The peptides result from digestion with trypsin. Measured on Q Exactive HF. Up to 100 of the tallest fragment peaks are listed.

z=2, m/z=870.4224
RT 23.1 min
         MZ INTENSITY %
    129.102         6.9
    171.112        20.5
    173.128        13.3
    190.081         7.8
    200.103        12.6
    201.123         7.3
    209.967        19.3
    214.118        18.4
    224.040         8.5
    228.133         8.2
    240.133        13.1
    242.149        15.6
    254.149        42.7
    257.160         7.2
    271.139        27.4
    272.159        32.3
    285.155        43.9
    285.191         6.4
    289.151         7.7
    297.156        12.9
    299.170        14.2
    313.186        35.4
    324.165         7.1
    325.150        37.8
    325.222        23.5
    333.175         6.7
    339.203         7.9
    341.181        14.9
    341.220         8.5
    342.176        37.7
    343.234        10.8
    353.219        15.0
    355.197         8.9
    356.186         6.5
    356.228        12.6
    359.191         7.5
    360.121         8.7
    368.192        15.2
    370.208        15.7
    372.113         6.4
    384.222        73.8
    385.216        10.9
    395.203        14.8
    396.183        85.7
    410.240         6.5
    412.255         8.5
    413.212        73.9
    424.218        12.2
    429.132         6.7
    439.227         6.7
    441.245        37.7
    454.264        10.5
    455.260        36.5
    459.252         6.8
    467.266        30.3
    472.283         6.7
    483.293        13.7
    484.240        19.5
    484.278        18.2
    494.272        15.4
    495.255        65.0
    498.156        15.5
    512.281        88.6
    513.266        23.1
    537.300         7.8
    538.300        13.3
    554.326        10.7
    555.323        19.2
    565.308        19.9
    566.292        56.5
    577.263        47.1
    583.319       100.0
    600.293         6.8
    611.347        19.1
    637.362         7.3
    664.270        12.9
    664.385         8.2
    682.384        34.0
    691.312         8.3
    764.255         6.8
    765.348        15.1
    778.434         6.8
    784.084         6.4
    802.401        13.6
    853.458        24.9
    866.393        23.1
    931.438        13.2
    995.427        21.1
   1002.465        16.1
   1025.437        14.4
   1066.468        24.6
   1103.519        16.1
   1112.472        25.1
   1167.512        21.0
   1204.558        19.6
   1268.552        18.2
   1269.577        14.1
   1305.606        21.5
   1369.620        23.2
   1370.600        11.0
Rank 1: IGTVTTTAETTSPM(+15.99)DAK [high]
Modified residues: oxidation on M14 | Formula: C71H122N18O30S | Calculated mass: 1738.8295 Da | Residues the ladder does not order: I1-G2, T11-S12, P13-M14, D15-K17
Peaks accounted for:
ion	m/z
y1-H2O	129.10
b2	171.11
y2-NH3	201.12
b3-H2O	254.15
b3	272.16
y3	333.18
b4-H2O	353.22
b5-H2O	454.26
b5	472.28
y5-CH4SO	513.27
b6-H2O	555.32
y5	577.26
y6-CH4SO	600.29
y7	765.35
y8	866.39
y9-CH4SO	931.44
y9	995.43
y10-CH4SO	1002.47
y10	1066.47
y11-CH4SO	1103.52
y11	1167.51
y12-CH4SO	1204.56
y12	1268.55
y13-CH4SO	1305.61
y13	1369.62